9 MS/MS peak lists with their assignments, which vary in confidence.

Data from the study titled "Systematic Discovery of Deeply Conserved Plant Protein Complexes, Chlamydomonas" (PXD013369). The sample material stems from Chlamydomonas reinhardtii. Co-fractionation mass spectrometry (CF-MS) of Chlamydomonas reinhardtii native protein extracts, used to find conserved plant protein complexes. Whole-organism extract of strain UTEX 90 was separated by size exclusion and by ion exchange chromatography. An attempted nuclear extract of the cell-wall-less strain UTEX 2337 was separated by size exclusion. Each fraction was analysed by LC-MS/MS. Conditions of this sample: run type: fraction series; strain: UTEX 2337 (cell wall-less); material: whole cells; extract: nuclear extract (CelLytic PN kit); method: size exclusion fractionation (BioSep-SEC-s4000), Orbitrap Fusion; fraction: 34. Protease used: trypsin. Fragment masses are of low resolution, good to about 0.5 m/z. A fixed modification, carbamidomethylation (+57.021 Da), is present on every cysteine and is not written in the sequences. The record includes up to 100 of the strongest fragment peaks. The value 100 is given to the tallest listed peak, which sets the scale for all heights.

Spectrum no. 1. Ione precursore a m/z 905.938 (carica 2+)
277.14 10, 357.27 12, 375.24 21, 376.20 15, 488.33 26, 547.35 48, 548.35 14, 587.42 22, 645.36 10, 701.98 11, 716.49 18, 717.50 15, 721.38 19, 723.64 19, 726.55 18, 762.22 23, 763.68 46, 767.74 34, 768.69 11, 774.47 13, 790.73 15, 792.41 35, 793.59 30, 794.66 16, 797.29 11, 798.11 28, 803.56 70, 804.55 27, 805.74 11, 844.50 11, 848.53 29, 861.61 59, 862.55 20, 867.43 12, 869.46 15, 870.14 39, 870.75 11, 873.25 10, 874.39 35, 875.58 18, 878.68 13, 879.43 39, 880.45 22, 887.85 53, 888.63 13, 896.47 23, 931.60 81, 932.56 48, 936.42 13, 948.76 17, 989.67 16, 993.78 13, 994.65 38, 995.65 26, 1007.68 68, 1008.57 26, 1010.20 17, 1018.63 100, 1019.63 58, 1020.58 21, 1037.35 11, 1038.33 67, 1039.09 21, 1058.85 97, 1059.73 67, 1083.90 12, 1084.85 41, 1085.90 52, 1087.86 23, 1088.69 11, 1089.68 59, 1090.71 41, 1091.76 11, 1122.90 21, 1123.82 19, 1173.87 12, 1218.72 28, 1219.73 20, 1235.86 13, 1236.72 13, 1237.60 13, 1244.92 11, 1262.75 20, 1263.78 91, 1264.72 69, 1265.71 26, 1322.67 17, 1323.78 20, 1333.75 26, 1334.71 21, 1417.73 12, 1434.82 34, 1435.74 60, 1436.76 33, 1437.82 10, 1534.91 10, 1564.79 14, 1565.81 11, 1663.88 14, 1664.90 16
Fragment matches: 375.24 = y(3), 488.33 = y(4), 587.42 = y(5), 716.49 = y(6), 803.56 = y(7), 874.39 = y(8), 931.60 = y(9), 1018.63 = y(10), 1089.68 = y(11), 1218.72 = y(12), 1333.75 = y(13), 1434.82 = y(14), 767.74 = y(15)(2+), 277.14 = b(2), 721.38 = b(6), 792.41 = b(7), 879.43 = b(8), 936.42 = b(9), 1322.67 = b(13), 1435.74 = b(14), 1564.79 = b(15), 1663.88 = b(16), 357.27 = y(3)-H2O, 774.47 = b(7)-H2O, 1417.73 = b(14)-H2O or y(14)-NH3, 896.47 = precursor-H2O(2+), 804.55 = y(7) 13C, 875.58 = y(8) 13C, 880.45 = b(8) 13C, 932.56 = y(9) 13C, 1019.63 = y(10) 13C, 1090.71 = y(11) 13C, 1219.73 = y(12) 13C, 1334.71 = y(13) 13C, 1436.76 = b(14) 13C, 1565.81 = b(15) 13C, 1664.90 = b(16) 13C
Ranked matches:
#1 FEVTDEASGASEVIEVK with an M+1 precursor	secure, 99%

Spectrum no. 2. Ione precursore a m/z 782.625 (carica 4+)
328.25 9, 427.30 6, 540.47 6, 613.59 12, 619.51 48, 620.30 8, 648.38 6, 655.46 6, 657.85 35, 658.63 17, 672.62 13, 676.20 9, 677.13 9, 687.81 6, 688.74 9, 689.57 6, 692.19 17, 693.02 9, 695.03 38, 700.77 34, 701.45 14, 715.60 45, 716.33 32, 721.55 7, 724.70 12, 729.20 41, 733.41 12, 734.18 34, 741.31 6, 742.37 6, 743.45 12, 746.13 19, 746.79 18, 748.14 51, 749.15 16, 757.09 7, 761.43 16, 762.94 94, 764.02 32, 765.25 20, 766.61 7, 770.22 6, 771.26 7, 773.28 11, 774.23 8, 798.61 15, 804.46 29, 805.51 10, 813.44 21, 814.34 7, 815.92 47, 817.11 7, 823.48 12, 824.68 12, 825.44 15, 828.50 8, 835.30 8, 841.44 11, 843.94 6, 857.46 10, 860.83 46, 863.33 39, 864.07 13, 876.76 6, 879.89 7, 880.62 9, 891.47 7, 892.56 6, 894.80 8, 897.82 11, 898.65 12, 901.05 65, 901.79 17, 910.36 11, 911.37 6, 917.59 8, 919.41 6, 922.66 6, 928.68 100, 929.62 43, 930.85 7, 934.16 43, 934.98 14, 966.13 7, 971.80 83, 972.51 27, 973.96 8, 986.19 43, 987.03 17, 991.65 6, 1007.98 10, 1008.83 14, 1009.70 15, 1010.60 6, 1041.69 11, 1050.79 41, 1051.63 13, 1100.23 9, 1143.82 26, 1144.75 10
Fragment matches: 771.26 = y(7), 748.14 = y(14)(2+), 798.61 = y(15)(2+), 879.89 = y(16)(2+), 619.51 = y(17)(3+), 986.19 = y(18)(2+), 657.85 = y(18)(3+), 1050.79 = y(19)(2+), 700.77 = y(19)(3+), 1100.23 = y(20)(2+), 1143.82 = y(21)(2+), 762.94 = y(21)(3+), 863.33 = y(24)(3+), 901.05 = y(25)(3+), 934.16 = y(26)(3+), 971.80 = y(27)(3+), 328.25 = b(3), 427.30 = b(4), 540.47 = b(5), 655.46 = b(6), 742.37 = b(7), 841.44 = b(8), 766.61 = b(14)(2+), 823.48 = b(8)-H2O, 928.68 = y(17)(2+) or b(9)
Ranked matches:
#1 TIIVLDSVSVEDPYTPDATHSDADHTATR with an M+1 precursor	secure, 99%

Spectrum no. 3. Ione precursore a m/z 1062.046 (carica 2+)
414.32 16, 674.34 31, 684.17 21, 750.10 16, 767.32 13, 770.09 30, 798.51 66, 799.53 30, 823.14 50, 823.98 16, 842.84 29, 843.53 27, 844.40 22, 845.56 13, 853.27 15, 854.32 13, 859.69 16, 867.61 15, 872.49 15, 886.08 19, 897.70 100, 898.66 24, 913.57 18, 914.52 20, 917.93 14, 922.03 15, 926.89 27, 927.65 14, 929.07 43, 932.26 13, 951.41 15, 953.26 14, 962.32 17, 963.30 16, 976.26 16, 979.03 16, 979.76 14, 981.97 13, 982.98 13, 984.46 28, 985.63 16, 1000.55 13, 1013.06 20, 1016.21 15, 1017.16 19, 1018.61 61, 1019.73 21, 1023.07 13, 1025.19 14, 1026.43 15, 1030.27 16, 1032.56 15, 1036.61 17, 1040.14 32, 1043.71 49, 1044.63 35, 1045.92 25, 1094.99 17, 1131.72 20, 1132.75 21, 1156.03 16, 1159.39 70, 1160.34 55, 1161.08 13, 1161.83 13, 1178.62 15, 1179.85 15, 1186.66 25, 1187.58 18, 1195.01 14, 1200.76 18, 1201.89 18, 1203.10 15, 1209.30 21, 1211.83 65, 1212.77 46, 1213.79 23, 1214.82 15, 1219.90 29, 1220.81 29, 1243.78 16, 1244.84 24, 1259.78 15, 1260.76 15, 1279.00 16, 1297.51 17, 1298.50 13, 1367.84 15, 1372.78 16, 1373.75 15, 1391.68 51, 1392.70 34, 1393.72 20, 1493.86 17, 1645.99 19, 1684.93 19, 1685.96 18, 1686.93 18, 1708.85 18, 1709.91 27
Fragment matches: 414.32 = y(4), 798.51 = y(8), 913.57 = y(9), 984.46 = y(10), 1131.72 = y(11), 1259.78 = y(12), 1372.78 = y(13), 1708.85 = b(16), 799.53 = y(8) 13C, 985.63 = y(10) 13C, 1260.76 = y(12) 13C, 1373.75 = y(13) 13C
Ranked matches:
#1 TVATETFIQFADGRGNPGLK with an M+1 precursor	uncertain, 50%

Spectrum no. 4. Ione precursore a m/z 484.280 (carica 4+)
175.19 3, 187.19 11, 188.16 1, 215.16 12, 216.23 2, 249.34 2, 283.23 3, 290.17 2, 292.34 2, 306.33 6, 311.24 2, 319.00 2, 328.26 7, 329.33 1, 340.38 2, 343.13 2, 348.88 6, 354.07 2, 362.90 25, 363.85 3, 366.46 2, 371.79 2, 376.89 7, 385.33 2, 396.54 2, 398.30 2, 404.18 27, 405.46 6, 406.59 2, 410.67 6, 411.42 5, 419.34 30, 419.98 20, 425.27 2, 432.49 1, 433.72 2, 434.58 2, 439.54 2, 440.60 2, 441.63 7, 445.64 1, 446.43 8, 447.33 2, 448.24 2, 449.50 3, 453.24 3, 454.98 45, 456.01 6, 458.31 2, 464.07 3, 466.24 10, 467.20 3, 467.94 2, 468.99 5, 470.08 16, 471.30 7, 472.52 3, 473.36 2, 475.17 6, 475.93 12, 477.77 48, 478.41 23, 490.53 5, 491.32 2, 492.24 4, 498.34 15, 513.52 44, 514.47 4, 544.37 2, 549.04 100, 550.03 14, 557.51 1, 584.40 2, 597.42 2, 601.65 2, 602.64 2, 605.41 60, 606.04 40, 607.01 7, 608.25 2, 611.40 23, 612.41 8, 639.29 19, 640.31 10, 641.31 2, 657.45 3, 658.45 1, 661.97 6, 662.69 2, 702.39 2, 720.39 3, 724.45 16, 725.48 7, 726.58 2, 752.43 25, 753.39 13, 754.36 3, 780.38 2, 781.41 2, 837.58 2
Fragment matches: 175.19 = y(1), 290.17 = y(2), 477.77 = y(8)(2+), 513.52 = y(9)(2+), 549.04 = y(10)(2+), 605.41 = y(11)(2+), 404.18 = y(11)(3+), 498.34 = b(4), 611.40 = b(5), 724.45 = b(6), 362.90 = b(6)(2+), 837.58 = b(7), 419.34 = b(7)(2+), 454.98 = b(8)(2+), 612.41 = b(5) 13C, 725.48 = b(6) 13C
Ranked matches:
#1 RQVNLLLAAPRPINSDR with an M+1 precursor	secure, 99%

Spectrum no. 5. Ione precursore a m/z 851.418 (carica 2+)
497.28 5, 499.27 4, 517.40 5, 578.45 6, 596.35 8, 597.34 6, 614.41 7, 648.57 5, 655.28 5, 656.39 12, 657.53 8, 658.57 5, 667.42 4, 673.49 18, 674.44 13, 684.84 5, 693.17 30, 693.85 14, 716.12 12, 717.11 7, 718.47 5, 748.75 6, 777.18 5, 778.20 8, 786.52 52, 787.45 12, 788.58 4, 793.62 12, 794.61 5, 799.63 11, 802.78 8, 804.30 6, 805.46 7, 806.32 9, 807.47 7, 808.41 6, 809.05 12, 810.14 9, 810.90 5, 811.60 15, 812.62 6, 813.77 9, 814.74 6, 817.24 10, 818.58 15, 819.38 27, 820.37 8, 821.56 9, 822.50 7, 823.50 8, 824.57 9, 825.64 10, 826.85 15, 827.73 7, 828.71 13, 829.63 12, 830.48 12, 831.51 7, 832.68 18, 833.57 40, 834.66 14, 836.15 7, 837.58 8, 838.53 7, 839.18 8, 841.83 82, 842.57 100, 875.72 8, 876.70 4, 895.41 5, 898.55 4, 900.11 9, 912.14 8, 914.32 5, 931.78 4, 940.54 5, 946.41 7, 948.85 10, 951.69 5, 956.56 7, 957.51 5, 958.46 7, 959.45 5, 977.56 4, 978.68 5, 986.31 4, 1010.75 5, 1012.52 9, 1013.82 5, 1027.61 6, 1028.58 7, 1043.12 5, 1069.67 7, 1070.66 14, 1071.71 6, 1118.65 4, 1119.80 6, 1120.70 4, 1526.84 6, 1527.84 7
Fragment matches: 517.40 = y(4), 673.49 = y(5), 693.17 = y(12)(2+), 786.52 = y(14)(2+), 614.41 = b(6), 1028.58 = b(10), 1526.84 = b(14), 499.27 = y(4)-H2O, 655.28 = y(5)-H2O, 656.39 = y(5)-NH3, 497.28 = b(5)-H2O, 596.35 = b(6)-H2O, 895.41 = b(9)-H2O, 841.83 = precursor-H2O(2+), 1527.84 = b(14) 13C
Ranked matches:
#1 EGEAQVIQ(deam)GDREVNR with an M+1 precursor	uncertain, 45%
#2 EGEAQVIQGDREVNR with an M+2 precursor	uncertain, 45%

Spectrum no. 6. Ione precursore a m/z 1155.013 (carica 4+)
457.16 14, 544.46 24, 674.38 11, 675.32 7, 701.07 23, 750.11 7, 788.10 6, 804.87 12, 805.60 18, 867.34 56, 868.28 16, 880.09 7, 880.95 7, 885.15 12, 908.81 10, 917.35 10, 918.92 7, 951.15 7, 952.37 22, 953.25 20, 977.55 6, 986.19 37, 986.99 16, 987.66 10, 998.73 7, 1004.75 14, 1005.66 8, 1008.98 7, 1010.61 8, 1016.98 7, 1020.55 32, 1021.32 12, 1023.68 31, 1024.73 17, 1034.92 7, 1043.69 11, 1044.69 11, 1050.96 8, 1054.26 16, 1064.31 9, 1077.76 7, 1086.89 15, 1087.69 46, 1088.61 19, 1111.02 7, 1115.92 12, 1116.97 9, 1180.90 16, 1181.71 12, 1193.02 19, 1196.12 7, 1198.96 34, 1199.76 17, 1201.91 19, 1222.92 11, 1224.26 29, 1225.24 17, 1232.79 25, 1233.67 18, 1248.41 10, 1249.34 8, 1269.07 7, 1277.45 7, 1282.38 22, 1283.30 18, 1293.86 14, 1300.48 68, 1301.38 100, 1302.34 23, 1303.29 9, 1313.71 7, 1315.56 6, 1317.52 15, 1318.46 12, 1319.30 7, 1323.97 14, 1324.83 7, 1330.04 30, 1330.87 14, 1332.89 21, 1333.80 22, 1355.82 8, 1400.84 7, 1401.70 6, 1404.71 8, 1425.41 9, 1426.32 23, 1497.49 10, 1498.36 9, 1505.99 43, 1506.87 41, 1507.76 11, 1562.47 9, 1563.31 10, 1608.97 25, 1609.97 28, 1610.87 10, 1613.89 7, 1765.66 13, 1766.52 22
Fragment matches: 1087.69 = y(9), 544.46 = y(9)(2+), 1400.84 = y(12), 701.07 = y(12)(2+), 986.19 = y(17)(2+), 1043.69 = y(18)(2+), 1086.89 = y(19)(2+), 1232.79 = y(21)(2+), 1282.38 = y(22)(2+), 1332.89 = y(23)(2+), 1505.99 = y(25)(2+), 1562.47 = y(26)(2+), 1198.96 = y(31)(3+), 674.38 = b(6), 1023.68 = b(9), 977.55 = b(17)(2+), 1077.76 = b(19)(2+), 1765.66 = b(31)(2+), 1024.73 = b(9) 13C, 1088.61 = y(9) 13C, 1401.70 = y(12) 13C
Ranked matches:
#1 YSVKPVTTFPGTN(deam)TICWTVQYSDPQCANPSEPCCSADLHK	outside chance, 35%
#2 YSVKPVTTFPGTNTICWTVQYSDPQCANPSEPCCSADLHK with an M+1 precursor	outside chance, 25%
#3 YSVKPVTTFPGTNTICWTVQ(deam)YSDPQCANPSEPCCSADLHK	outside chance, 15%
#4 YSVKPVTTFPGTNTICWTVQYSDPQCAN(deam)PSEPCCSADLHK	outside chance, 10%

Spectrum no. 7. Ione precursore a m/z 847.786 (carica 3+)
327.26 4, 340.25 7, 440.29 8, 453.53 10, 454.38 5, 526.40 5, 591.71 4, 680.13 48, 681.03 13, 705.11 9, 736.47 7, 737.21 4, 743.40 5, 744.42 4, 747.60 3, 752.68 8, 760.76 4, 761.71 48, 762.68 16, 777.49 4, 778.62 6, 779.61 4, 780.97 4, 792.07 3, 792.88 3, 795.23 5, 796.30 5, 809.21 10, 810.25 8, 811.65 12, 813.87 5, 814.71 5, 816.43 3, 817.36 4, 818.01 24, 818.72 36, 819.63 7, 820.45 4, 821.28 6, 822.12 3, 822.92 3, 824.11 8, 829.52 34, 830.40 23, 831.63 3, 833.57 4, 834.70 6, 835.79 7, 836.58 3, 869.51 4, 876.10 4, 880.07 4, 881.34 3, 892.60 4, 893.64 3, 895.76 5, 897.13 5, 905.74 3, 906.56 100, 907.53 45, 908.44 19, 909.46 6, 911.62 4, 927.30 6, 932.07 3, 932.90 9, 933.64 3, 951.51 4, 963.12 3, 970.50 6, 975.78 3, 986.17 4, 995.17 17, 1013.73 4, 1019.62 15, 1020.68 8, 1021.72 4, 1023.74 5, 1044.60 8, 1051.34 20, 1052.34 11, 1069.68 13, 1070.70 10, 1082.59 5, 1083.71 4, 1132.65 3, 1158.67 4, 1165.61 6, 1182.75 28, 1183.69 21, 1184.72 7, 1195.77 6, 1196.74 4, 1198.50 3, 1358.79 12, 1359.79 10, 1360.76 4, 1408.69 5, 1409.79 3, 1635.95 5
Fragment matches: 906.56 = y(8), 1019.62 = y(9), 1132.65 = y(10), 1358.79 = y(12), 680.13 = y(12)(2+), 736.47 = y(13)(2+), 1051.34 = y(19)(2+), 327.26 = b(3), 440.29 = b(4), 869.51 = b(8), 970.50 = b(9), 1069.68 = b(10), 1182.75 = b(11), 705.11 = b(13)(2+), 761.71 = b(14)(2+), 818.01 = b(15)(2+), 932.07 = b(17)(2+), 752.68 = b(14)-H2O(2+), 809.21 = b(15)-H2O(2+), 907.53 = y(8) 13C, 1020.68 = y(9) 13C, 1070.70 = b(10) 13C, 1183.69 = b(11) 13C, 1359.79 = y(12) 13C
Ranked matches:
#1 VINIPNSMTVLPELLPMSLEMAK with an M+1 precursor	secure, 99%

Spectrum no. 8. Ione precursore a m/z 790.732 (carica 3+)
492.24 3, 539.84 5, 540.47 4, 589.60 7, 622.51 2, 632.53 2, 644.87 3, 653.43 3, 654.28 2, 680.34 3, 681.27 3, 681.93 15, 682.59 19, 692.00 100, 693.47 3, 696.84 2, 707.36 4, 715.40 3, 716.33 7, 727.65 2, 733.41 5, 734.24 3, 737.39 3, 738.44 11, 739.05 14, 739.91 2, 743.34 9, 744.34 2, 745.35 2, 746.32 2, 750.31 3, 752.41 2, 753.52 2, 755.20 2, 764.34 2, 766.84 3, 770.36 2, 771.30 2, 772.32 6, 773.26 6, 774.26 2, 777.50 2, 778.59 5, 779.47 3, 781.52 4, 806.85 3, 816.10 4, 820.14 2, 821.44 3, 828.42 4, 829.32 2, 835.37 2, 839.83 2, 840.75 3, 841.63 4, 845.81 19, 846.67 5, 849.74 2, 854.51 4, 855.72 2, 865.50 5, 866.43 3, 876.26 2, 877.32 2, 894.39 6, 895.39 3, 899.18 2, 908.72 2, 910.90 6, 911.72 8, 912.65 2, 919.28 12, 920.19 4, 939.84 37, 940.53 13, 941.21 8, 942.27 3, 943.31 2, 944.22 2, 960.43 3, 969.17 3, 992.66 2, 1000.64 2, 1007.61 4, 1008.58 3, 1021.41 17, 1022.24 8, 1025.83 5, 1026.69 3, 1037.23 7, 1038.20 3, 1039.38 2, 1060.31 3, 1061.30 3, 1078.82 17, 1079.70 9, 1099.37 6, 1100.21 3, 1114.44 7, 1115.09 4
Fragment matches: 681.93 = y(12)(2+), 738.44 = y(13)(2+), 845.81 = y(15)(2+), 939.84 = y(17)(2+), 1021.41 = y(18)(2+), 743.34 = y(20)(3+), 492.24 = b(5), 680.34 = b(7), 894.39 = b(9), 1078.82 = y(19)(2+) or y(9), 895.39 = b(9) 13C
Ranked matches:
#1 AAADYGMDVIGQVPLHVDIQTR with an M+1 precursor	secure, 99%

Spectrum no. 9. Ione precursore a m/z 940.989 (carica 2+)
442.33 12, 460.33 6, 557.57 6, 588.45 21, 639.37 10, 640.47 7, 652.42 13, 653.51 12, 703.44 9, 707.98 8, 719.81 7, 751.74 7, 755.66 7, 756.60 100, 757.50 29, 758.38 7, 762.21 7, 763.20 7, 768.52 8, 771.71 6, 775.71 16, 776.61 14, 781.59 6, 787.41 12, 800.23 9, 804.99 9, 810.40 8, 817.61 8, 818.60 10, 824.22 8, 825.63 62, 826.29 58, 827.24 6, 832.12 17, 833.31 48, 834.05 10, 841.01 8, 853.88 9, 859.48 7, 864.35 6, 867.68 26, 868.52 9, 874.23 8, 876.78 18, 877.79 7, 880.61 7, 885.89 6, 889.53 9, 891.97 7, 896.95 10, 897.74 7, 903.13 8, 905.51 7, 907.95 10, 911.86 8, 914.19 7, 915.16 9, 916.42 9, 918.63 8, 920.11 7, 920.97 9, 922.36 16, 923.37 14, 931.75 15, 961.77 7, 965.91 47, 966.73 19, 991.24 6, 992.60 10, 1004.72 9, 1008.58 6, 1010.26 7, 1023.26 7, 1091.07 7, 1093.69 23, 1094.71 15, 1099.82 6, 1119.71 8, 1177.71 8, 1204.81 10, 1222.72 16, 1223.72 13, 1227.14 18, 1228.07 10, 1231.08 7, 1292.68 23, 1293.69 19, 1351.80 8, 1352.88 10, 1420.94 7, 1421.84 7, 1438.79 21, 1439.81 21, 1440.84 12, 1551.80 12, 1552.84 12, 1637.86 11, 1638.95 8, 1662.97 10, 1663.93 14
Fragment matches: 460.33 = y(4), 588.45 = y(5), 703.44 = y(6), 889.53 = y(7), 1093.69 = y(9), 1222.72 = y(10), 1351.80 = y(11), 1438.79 = y(12), 1551.80 = y(13), 833.31 = y(14)(2+), 787.41 = b(7), 1177.71 = b(10), 1292.68 = b(11), 1420.94 = b(12), 1662.97 = b(14), 832.12 = b(14)(2+), 867.68 = b(15)(2+), 442.33 = b(4) or y(4)-H2O, 931.75 = precursor-H2O(2+), 1094.71 = y(9) 13C, 1223.72 = y(10) 13C, 1293.69 = b(11) 13C, 1439.81 = y(12) 13C, 1552.84 = y(13) 13C
Ranked matches:
#1 SKILSEEFGWDKEIAK with an M+1 precursor	secure, 99%